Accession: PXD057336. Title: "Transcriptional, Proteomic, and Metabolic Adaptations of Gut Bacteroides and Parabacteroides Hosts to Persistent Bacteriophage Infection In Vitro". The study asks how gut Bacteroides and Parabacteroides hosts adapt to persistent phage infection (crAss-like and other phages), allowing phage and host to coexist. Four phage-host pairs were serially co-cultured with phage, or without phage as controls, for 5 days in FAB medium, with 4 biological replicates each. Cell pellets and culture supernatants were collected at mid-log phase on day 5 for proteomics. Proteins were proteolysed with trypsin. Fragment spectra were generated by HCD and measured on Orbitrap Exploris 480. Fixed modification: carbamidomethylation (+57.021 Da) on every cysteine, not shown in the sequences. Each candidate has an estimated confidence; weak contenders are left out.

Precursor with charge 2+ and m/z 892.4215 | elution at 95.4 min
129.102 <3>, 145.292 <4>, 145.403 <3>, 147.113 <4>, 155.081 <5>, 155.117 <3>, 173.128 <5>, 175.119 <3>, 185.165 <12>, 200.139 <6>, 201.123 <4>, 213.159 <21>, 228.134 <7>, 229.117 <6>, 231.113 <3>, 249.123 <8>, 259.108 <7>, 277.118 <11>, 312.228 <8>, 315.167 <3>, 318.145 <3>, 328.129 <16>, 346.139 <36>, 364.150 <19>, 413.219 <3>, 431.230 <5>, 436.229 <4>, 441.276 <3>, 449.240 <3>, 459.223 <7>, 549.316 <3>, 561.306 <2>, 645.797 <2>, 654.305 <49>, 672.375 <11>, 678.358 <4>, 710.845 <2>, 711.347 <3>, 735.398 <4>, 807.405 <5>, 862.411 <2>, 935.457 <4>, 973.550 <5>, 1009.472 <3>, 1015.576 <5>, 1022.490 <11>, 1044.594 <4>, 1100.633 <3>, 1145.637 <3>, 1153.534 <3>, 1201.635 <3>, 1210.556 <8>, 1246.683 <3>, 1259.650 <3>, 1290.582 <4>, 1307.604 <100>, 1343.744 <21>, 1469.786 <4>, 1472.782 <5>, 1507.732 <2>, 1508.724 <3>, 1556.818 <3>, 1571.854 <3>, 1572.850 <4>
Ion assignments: 175.119 = y1 +R; 436.229 = y3 +FN; 549.316 = y4 +I; 678.358 = y5 +E; 807.405 = y6 +E; 935.457 = y7 +Q; 1022.490 = y8 +S; 1153.534 = y9 +M; 1210.556 = y10 +G; 1307.604 = y11 +P; 654.305 = y11²⁺; 710.845 = y12²⁺ +I; 1507.732 = y13 +S; 277.118 = b2 +EF; 364.150 = b3 +S; 1290.582 = y11-NH3; 645.797 = y11-NH3²⁺; 259.108 = b2-H2O; 346.139 = b3-H2O; 459.223 = b4-H2O; 249.123 = a2; 155.081 = PG internal; 173.128 = SI-CO internal; 201.123 = SI internal; 711.347 = y12²⁺ 13C; 1508.724 = y13 13C
ID: EFSIPGMSQEEIFNR (99%)
PTMs: none
Calculated monoisotopic mass: 1782.8247 Da
Bond coverage: 12 of 14
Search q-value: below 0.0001
Precursor neutral mass: 1782.828 Da
Probably mixed in: VIVEPTTAEETLQILK (2+, m/z 892.51): 147.113 = y1; 213.159 = b2; 312.228 = b3; 973.550 = y8; 1044.594 = y9; 1145.637 = y10; 1246.683 = y11; 1343.744 = y12; 1472.782 = y13; 1571.854 = y14